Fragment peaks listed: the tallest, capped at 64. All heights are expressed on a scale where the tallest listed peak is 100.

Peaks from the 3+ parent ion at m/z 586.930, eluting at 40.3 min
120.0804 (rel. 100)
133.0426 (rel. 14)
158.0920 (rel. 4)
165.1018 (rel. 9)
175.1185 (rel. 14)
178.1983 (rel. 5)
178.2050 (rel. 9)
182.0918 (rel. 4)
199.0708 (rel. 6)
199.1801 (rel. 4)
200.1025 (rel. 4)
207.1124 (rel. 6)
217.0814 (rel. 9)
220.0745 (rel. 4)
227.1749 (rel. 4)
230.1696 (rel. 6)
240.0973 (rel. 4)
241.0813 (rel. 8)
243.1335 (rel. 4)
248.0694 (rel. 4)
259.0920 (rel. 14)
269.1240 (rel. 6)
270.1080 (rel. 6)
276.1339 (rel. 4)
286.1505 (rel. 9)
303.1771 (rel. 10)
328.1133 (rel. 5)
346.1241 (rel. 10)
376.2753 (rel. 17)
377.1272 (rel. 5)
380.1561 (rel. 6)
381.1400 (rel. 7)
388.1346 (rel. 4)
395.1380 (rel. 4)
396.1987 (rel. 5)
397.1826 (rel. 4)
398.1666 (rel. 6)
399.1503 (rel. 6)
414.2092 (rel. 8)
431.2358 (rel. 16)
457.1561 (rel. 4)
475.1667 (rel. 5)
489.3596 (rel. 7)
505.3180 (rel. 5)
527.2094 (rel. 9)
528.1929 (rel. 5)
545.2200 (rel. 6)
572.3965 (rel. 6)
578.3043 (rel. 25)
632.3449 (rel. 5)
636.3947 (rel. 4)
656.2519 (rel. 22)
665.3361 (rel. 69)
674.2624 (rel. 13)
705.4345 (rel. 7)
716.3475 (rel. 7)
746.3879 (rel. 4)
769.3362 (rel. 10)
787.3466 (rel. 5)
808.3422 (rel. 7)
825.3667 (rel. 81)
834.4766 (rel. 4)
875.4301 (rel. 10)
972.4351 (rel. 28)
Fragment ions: [(120.0804, "imm(F)"), (825.3667, "y6"), (665.3361, "y5"), (972.4351, "y7"), (578.3043, "y4"), (656.2519, "b6-H2O"), (431.2358, "y3"), (175.1185, "y1"), (259.0920, "int(EE)"), (133.0426, "imm(C(cam))"), (674.2624, "b6"), (303.1771, "y2"), (769.3362, "b7-H2O"), (346.1241, "int(SEE)"), (217.0814, "int(SE)"), (286.1505, "y2-NH3"), (527.2094, "b5-H2O"), (414.2092, "y3-NH3"), (241.0813, "int(EE-H2O)"), (808.3422, "y6-NH3"), (270.1080, "b3-NH3"), (398.1666, "b4-H2O"), (269.1240, "b3-H2O"), (545.2200, "b5"), (199.0708, "int(SE-H2O)"), (399.1503, "b4-NH3"), (475.1667, "int(SEEE)"), (528.1929, "b5-NH3"), (787.3466, "b7"), (377.1272, "int(FC[Carbamidomethyl]S-H2O)"), (328.1133, "int(SEE-H2O)"), (182.0918, "b2-H2O"), (243.1335, "int(EL)"), (388.1346, "int(EEE)"), (200.1025, "b2"), (220.0745, "int(C[Carbamidomethyl]S-CO)"), (276.1339, "int(FQ)"), (395.1380, "int(FC[Carbamidomethyl]S)"), (248.0694, "int(C[Carbamidomethyl]S)"), (158.0920, "y1-NH3")]
Possible peptides:
  QASEEELFC[Carbamidomethyl]SFQQR, very strong, 99%
PTMs: carbamidomethylation on C9
Molecular formula: C74H111N21O27S
Monoisotopic mass: 1757.7679 Da
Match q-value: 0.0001
From protein: Probable imidazolonepropionase (Amdhd1, Q9DBA8)
Species: Mus musculus
Precursor neutral mass: 1757.768 Da
Order not fixed by the main ion series: Q1-A2, S3-E5

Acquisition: Biological source: Mus musculus. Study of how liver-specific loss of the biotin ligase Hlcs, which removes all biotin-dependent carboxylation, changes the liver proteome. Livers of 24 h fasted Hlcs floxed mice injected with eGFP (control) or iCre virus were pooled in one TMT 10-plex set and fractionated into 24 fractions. Sample conditions: run type: fraction series; material: liver; genotype: Hlcs floxed; time: 24 h fasted; tmt mix: eGFP-injected control and iCre-injected Hlcs liver knockout; fraction: 1. Cleavage enzyme: trypsin. For these measurements the instrument was Orbitrap Fusion Lumos and fragmentation was done by HCD.